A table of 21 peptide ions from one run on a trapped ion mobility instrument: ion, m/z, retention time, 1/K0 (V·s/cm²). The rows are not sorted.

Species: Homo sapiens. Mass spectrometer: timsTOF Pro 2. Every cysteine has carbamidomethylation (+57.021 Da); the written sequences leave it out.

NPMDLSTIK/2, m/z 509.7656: 55.2 min, 1/K0 0.885
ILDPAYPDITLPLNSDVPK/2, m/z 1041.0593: 90.9 min, 1/K0 1.195
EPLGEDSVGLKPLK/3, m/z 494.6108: 56.9 min, 1/K0 0.856
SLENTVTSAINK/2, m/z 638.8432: 57.0 min, 1/K0 0.965
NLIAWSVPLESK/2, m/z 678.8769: 81.5 min, 1/K0 0.988
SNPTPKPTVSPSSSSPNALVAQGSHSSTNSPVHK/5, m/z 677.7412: 45.1 min, 1/K0 0.985
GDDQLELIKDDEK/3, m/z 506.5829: 52.0 min, 1/K0 0.841
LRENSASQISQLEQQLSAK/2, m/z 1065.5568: 64.2 min, 1/K0 1.240
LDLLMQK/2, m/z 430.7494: 58.9 min, 1/K0 0.801
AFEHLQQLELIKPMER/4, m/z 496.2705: 69.8 min, 1/K0 0.844
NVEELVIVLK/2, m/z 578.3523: 78.6 min, 1/K0 0.948
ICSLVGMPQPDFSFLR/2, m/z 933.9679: 95.3 min, 1/K0 1.143
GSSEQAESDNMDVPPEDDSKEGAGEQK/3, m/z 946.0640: 38.9 min, 1/K0 1.022
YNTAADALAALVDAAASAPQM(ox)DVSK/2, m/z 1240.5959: 101.0 min, 1/K0 1.341
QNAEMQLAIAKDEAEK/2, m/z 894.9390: 43.3 min, 1/K0 1.184
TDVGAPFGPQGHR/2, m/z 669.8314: 40.1 min, 1/K0 0.989
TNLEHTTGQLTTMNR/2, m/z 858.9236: 43.0 min, 1/K0 1.107
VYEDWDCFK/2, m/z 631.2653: 62.3 min, 1/K0 0.964
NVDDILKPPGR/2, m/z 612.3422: 54.8 min, 1/K0 0.937
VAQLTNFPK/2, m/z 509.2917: 51.6 min, 1/K0 0.906
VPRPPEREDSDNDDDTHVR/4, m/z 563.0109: 27.7 min, 1/K0 0.868